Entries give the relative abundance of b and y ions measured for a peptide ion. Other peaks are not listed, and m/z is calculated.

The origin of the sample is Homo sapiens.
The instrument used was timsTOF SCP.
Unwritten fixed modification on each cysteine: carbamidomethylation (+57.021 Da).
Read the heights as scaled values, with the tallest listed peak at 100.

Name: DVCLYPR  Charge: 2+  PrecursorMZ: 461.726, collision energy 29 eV
272.172  20 <y2+>
375.133  29 <b3+>
435.235  45 <y3+>
548.319  67 <y4+>
708.350  100 <y5+>
807.418  13 <y6+>

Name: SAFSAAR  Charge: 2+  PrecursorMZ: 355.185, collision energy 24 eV
246.156  29 <y2+>
306.145  30 <b3+>
317.193  38 <y3+>
393.177  24 <b4+>
404.225  54 <y4+>
551.294  100 <y5+>
622.331  43 <y6+>

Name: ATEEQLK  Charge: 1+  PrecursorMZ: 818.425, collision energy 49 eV
260.197  100 <y2+>
388.255  61 <y3+>
431.177  58 <b4+>
517.298  76 <y4+>
559.236  74 <b5+>
646.341  34 <y5+>
672.320  90 <b6+>
747.388  33 <y6+>

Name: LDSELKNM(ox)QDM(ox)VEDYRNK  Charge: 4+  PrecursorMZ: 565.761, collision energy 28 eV
290.664  62 <y4++>
445.193  70 <b4+>
535.750  72 <y8++>
580.320  44 <y4+>
657.293  100 <y10++>
695.347  82 <y5+>
787.832  59 <y12++>
824.390  44 <y6+>
851.880  31 <y13++>
1185.521  35 <y9+>

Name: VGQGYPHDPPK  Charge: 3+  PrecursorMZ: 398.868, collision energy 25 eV
244.166  17 <y2+>
297.156  23 <y5++>
341.218  100 <y3+>
345.682  28 <y6++>
427.214  22 <y7++>
456.245  26 <y4+>
505.241  16 <b5+>
519.754  17 <y9++>
524.746  24 <b10++>
548.265  28 <y10++>
593.304  14 <y5+>
690.357  41 <y6+>
910.442  18 <y8+>

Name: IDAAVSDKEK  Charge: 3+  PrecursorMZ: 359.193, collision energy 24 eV
229.118  45 <b2+>
300.155  39 <b3+>
353.193  77 <y6++>
404.250  64 <y3+>
481.743  37 <y9++>
519.277  53 <y4+>
606.309  100 <y5+>
705.378  70 <y6+>
776.415  40 <y7+>

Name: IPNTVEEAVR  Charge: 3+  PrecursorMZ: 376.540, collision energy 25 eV
274.187  93 <y2+>
345.224  100 <y3+>
474.267  69 <y4+>
603.310  42 <y5+>
783.388  34 <b7+>
917.469  60 <y8+>

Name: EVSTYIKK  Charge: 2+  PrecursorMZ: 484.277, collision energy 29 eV
229.118  37 <b2+>
275.208  23 <y2+>
316.150  8 <b3+>
388.292  23 <y3+>
551.355  62 <y4+>
580.261  11 <b5+>
652.403  24 <y5+>
739.435  100 <y6+>
821.440  7 <b7+>
838.503  11 <y7+>

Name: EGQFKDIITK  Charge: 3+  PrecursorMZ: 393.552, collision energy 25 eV
248.160  52 <y2+>
315.130  37 <b3+>
359.229  73 <y6++>
361.245  100 <y3+>
432.763  82 <y7++>
462.198  54 <b4+>
474.329  52 <y4+>
525.303  97 <y9++>
589.356  77 <y5+>
705.320  52 <b6+>
717.451  34 <y6+>
818.404  36 <b7+>
864.519  51 <y7+>
931.488  46 <b8+>

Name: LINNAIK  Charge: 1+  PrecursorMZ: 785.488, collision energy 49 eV
260.197  74 <y2+>
331.234  34 <y3+>
341.218  55 <b3+>
445.277  100 <y4+>
455.261  42 <b4+>
526.298  63 <b5+>
559.320  81 <y5+>
639.382  25 <b6+>
672.404  43 <y6+>

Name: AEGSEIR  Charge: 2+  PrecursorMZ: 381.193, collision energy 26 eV
258.108  37 <b3+>
288.203  29 <y2+>
417.246  28 <y3+>
504.278  18 <y4+>
561.299  100 <y5+>
690.342  31 <y6+>

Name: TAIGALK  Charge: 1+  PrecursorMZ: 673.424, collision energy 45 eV
260.197  46 <y2+>
286.176  70 <b3+>
331.234  32 <y3+>
343.198  55 <b4+>
388.255  100 <y4+>
414.235  41 <b5+>
501.340  61 <y5+>
527.319  61 <b6+>
572.377  50 <y6+>